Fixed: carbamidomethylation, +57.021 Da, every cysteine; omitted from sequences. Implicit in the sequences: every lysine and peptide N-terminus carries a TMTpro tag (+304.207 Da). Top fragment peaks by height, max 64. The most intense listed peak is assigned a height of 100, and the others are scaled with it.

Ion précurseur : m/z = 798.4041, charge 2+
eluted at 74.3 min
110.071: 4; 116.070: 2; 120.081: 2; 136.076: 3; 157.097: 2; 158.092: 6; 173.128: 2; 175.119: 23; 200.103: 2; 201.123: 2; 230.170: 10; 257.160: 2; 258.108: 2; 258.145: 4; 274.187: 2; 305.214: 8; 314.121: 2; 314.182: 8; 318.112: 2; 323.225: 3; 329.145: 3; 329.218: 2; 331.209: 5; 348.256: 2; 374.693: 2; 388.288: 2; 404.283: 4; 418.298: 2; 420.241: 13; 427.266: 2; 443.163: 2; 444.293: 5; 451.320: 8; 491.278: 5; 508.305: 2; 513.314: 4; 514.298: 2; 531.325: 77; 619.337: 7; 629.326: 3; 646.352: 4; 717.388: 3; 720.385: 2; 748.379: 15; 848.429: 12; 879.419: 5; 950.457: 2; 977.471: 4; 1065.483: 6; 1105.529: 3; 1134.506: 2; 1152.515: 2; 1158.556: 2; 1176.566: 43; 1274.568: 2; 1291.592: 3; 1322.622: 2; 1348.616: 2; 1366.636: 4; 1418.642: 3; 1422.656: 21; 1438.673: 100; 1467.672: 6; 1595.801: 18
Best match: DAQEMADSLGVR, almost certain, 99%
Calculated monoisotopic mass: 1594.7946 Da | Error: -0.6 ppm | Intensity explained: 62% | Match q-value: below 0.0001 | Source protein: Eukaryotic translation initiation factor 5B (Eif5b, Q05D44)
Explained peaks:
y1: 175.119
y2: 274.187
y3: 331.209
y4: 444.293
y5: 531.325
y6: 646.352
y7: 717.388
y8: 848.429
y9: 977.471
y10: 1105.529
y11: 1176.566
b1: 420.241
b2: 491.278
b3: 619.337
b4: 748.379
b5: 879.419
b6: 950.457
b7: 1065.483
b8: 1152.515
b10: 1322.622
y1-17: 158.092
y2-17: 257.160
y3-17: 314.182
y4-17: 427.266
y5-18: 513.314
y5-17: 514.298
y6-17: 629.326
y11-18: 1158.556
b8-18: 1134.506
a4: 720.385
precursor: 1595.801
internal GV: 157.097
internal SL-28: 173.128
internal AQ: 200.103
internal SL: 201.123
internal QE: 258.108
internal SLG: 258.145
internal MAD: 318.112
internal AQE: 329.145
whole tag: 305.214

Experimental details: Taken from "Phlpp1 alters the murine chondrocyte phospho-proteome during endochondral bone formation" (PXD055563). This one is from Mus musculus. The sample: material: chondrocytes; extract: total protein (unenriched); fraction: 05. Peptides were generated by digestion with trypsin. The peptides were measured on Orbitrap Fusion Lumos.